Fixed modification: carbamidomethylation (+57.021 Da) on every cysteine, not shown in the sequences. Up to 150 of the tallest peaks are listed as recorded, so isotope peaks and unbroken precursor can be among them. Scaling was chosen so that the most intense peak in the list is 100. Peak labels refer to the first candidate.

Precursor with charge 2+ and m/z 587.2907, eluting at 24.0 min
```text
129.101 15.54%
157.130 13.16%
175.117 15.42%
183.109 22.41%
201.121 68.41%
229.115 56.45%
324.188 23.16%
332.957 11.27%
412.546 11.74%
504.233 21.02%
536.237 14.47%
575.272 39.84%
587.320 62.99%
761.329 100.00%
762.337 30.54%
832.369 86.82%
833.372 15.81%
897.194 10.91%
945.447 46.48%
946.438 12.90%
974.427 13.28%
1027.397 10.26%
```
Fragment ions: 175.117 (y1); 201.121 (a2); 229.115 (b2); 324.188 (b3-H2O); 504.233 (y4); 575.272 (y5); 761.329 (y7); 762.337 (y7 13C); 832.369 (y8); 833.372 (y8 13C); 945.447 (y9)
Assignment: EVLAGEAAEER, confident, 99%
PTMs: none
Calculated monoisotopic mass: 1172.5673 Da
Bonds covered: 6 of 10
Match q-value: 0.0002
Neutral mass: 1172.567 Da

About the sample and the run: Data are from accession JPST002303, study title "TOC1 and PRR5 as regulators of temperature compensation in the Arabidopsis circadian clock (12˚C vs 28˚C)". The sample originates from Arabidopsis thaliana. Digestion: trypsin. The instrument in this experiment was Orbitrap Exploris 480; ions were fragmented by HCD.